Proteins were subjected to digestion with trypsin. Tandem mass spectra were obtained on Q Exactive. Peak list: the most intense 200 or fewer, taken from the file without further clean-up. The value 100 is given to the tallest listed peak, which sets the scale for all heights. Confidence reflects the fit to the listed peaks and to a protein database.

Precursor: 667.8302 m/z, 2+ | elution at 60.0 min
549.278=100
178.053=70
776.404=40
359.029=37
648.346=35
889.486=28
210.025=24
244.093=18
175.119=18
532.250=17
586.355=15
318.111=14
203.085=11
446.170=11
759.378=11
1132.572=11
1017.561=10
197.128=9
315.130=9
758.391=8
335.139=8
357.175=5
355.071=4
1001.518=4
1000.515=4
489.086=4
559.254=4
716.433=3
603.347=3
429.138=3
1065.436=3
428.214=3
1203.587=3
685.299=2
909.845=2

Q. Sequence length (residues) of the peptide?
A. 11 residues.

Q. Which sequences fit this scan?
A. MADQLQVPYNR
Match confidence: firm, 99%

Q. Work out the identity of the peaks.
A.
| m/z | ion |
|---|---|
| 175.12 | y1 |
| 549.28 | y4 |
| 648.35 | y5 |
| 776.40 | y6 |
| 889.49 | y7 |
| 1132.57 | y9 |
| 203.09 | b2 |
| 318.11 | b3 |
| 446.17 | b4 |
| 559.25 | b5 |
| 532.25 | y4-NH3 |
| 759.38 | y6-NH3 |
| 1000.52 | y8-NH3 |
| 197.13 | internal VP |
| 244.09 | internal DQ |
| 315.13 | internal ADQ |
| 357.18 | internal DQL |
| 428.21 | internal ADQL |
| 1001.52 | y8-NH3+i |

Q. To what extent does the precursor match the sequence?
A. Using the theoretical m/z of 667.8297, one obtains an error of +0.7 ppm.

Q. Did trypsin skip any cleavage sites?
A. No missed cleavages.

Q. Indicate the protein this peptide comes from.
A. Multiple inositol polyphosphate phosphatase 1 (LOC106578953, A0A1S3NE73), residues 249 to 259.

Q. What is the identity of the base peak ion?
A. At m/z 549.278: y4, corresponding to the last 4 residues (PYNR), charge 1+.